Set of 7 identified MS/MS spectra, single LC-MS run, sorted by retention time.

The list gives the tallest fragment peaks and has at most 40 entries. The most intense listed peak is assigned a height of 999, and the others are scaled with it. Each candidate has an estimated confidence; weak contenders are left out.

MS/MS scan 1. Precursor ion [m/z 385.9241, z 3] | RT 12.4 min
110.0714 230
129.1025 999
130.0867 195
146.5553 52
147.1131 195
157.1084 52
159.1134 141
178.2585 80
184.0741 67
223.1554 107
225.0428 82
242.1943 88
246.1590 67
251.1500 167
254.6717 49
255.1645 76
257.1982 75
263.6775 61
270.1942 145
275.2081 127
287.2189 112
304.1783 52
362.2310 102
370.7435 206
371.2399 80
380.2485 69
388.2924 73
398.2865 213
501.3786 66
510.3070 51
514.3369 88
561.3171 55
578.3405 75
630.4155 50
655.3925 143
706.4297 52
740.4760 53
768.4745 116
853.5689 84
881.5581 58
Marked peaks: 147.1131 y(1) | 275.2081 y(2) | 388.2924 y(3) | 501.3786 y(4) | 630.4155 y(5) | 270.1942 b(2) | 398.2865 b(3) | 263.6775 b(4) 2+ | 655.3925 b(5) | 768.4745 b(6) | 881.5581 b(7) | 129.1025 y(1)-H2O | 130.0867 y(1)-NH3 | 257.1982 y(2)-H2O | 254.6717 b(4)-H2O 2+ | 255.1645 b(4)-NH3 2+ | 740.4760 a(6) | 853.5689 a(7) | 380.2485 precursor-NH3 3+
Peptide: RIKQEIIKK
Confidence: confident
Calculated mass: 1154.7499 Da | Backbone bonds with an ion: 7 of 8 | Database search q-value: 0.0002 | Organism: Homo sapiens

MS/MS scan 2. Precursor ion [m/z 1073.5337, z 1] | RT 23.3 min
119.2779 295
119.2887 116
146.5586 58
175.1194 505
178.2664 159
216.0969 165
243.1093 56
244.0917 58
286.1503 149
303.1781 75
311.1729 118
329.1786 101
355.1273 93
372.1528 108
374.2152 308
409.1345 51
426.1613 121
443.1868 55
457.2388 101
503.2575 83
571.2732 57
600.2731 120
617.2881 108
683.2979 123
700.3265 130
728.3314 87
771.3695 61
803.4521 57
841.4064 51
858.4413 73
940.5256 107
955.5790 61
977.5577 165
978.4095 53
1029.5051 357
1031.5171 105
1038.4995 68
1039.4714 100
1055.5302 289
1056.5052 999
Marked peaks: 175.1194 y(1) | 303.1781 y(2) | 374.2152 y(3) | 503.2575 y(4) | 617.2881 y(5) | 858.4413 y(7) | 216.0969 b(2) | 329.1786 b(3) | 457.2388 b(4) | 571.2732 b(5) | 700.3265 b(6) | 771.3695 b(7) | 600.2731 y(5)-NH3 | 728.3314 y(6)-NH3 | 841.4064 y(7)-NH3 | 683.2979 b(6)-NH3 | 1055.5302 precursor-H2O | 1056.5052 precursor-NH3 | 243.1093 QN internal | 244.0917 NE internal | 372.1528 QNE internal | 443.1868 QNEA internal
Peptide: NTIQNEAQR
Confidence: confident
Calculated mass: 1072.5261 Da | Backbone bonds with an ion: 7 of 8 | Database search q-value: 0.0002 | Organism: Homo sapiens

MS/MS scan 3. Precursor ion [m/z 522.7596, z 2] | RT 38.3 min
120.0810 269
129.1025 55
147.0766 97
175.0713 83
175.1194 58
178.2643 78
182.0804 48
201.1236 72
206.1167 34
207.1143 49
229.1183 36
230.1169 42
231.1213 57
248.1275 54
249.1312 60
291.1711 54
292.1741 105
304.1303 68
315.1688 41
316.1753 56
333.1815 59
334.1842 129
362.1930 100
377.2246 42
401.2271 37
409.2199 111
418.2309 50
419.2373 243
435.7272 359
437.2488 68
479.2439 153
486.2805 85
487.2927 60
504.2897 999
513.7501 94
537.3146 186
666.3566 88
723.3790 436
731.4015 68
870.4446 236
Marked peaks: 175.1194 y(1) | 409.2199 y(3) | 537.3146 y(4) | 666.3566 y(5) | 723.3790 y(6) | 362.1930 y(6) 2+ | 870.4446 y(7) | 435.7272 y(7) 2+ | 479.2439 y(8) 2+ | 175.0713 b(2) | 304.1303 b(3)-H2O | 147.0766 a(2) | 513.7501 precursor-H2O 2+ | 315.1688 GEK internal | 120.0810 Imm-F
Peptide: SSFGEKFSR
Confidence: confident
Calculated mass: 1043.5036 Da | Backbone bonds with an ion: 7 of 8 | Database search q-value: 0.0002 | Organism: Homo sapiens

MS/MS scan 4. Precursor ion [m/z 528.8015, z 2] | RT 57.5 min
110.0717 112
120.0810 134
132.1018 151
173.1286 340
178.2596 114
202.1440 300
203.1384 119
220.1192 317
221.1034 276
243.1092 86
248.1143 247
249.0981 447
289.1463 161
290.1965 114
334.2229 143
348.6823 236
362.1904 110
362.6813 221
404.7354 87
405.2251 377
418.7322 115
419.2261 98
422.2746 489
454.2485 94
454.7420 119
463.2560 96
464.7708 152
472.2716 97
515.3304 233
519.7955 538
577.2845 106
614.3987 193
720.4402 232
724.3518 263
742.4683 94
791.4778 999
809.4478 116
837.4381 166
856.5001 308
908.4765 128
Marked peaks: 132.1018 y(1) | 203.1384 y(2) | 720.4402 y(6) | 791.4778 y(7) | 464.7708 y(8) 2+ | 463.2560 b(8) 2+ | 248.1143 b(2)-H2O | 249.0981 b(2)-NH3 | 577.2845 b(5)-NH3 | 289.1463 b(5)-NH3 2+ | 724.3518 b(6)-NH3 | 362.1904 b(6)-H2O 2+ | 362.6813 b(6)-NH3 2+ | 837.4381 b(7)-NH3 | 418.7322 b(7)-H2O 2+ | 419.2261 b(7)-NH3 2+ | 908.4765 b(8)-NH3 | 454.2485 b(8)-H2O 2+ | 454.7420 b(8)-NH3 2+ | 519.7955 precursor-H2O 2+ | 405.2251 TRF internal | 110.0717 Imm-H | 120.0810 Imm-F
Peptide: QHATRFIAL
Confidence: confident
Calculated mass: 1055.5876 Da | Backbone bonds with an ion: 5 of 8 | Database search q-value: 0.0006 | Organism: Homo sapiens

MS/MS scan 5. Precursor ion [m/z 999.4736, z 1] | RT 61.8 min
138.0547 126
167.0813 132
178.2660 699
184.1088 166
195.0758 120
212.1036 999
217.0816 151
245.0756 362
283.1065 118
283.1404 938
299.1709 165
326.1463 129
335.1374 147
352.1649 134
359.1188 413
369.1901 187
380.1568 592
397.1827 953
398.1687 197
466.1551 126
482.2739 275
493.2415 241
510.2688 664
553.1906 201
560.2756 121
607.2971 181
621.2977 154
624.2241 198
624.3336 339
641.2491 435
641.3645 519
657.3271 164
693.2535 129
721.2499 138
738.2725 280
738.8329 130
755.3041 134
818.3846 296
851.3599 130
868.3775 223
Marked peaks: 641.3645 y(6) | 245.0756 b(2) | 359.1188 b(3) | 641.2491 b(6) | 755.3041 b(7) | 868.3775 b(8) | 624.3336 y(6)-NH3 | 553.1906 b(5)-NH3 | 624.2241 b(6)-NH3 | 738.2725 b(7)-NH3 | 851.3599 b(8)-NH3 | 217.0816 a(2) | 283.1404 PNA internal | 299.1709 ANL internal | 326.1463 NPN internal | 397.1827 NPNA internal | 510.2688 PNANL internal
Peptide: DENPNANLL
Confidence: confident
Calculated mass: 998.4669 Da | Backbone bonds with an ion: 5 of 8 | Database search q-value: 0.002 | Organism: Homo sapiens

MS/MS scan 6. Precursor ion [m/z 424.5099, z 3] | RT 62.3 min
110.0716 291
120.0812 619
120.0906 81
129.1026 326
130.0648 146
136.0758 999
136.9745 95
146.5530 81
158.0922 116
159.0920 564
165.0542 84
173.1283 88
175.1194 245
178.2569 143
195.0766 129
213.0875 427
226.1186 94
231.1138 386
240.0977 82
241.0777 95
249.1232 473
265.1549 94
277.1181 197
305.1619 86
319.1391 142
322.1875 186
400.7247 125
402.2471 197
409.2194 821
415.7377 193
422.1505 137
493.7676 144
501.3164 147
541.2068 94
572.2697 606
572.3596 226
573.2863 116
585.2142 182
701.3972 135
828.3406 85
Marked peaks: 319.1391 y(2) | 422.1505 y(3) | 585.2142 y(4) | 828.3406 y(6) | 240.0977 b(2)-H2O | 241.0777 b(2)-NH3 | 541.2068 b(4)-H2O | 110.0716 Imm-H | 136.0758 Imm-Y | 159.0920 Imm-W
Peptide: QEWDKYCHY
Confidence: confident
Calculated mass: 1270.5077 Da | Backbone bonds with an ion: 4 of 8 | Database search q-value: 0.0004 | Organism: Homo sapiens

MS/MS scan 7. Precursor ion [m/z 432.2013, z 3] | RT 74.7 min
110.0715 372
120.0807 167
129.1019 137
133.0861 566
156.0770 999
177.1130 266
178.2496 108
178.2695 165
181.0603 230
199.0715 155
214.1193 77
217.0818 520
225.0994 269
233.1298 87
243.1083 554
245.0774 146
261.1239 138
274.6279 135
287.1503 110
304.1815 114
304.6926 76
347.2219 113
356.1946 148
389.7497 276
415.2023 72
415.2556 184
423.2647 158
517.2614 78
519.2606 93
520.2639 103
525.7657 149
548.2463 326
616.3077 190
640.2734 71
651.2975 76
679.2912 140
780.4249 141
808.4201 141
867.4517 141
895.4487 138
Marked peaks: 156.0770 y(1) | 243.1083 y(2) | 356.1946 y(3) | 519.2606 y(4) | 616.3077 y(5) | 525.7657 y(8) 2+ | 245.0774 b(2) | 548.2463 b(4) | 274.6279 b(4) 2+ | 679.2912 b(5) | 225.0994 y(2)-H2O | 217.0818 a(2) | 651.2975 a(5) | 233.1298 PY-CO internal | 261.1239 PY internal | 110.0715 Imm-H | 120.0807 Imm-F
Peptide: DEFRMPYLSH
Confidence: confident
Calculated mass: 1293.5812 Da | Backbone bonds with an ion: 7 of 9 | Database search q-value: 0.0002 | Organism: Homo sapiens

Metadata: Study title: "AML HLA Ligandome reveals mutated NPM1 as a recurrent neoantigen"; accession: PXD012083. Sample from Homo sapiens. Which protease was used? None; the peptides were measured undigested. The peptide ions were fragmented by HCD.